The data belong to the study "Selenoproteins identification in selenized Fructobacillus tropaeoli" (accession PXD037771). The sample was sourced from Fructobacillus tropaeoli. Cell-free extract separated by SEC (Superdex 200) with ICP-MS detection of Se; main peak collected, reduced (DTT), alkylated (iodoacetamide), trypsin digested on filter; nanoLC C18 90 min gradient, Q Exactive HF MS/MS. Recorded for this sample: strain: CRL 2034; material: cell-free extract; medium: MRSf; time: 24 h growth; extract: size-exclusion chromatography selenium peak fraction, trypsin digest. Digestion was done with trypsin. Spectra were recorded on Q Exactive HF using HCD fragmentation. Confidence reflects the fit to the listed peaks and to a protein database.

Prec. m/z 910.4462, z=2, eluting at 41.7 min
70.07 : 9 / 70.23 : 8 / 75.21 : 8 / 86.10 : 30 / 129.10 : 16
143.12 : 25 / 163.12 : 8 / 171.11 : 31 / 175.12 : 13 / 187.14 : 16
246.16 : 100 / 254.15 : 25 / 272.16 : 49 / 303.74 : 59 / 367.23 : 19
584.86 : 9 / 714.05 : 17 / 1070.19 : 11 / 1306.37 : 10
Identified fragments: 175.12 (y1), 246.16 (y2), 171.11 (b2), 272.16 (b3), 254.15 (b3-H2O), 367.23 (b4-H2O), 143.12 (a2), 86.10 (imm L/I)
First choice: GITINTSHIEYETDAR (90%)
Modifications: none
Chemical formula: C77H122N22O29
Calculated monoisotopic mass: 1818.8748 Da
Intensity explained: 63%
Species: Fructobacillus tropaeoli
Order taken from the database: G1-I2, I4-D14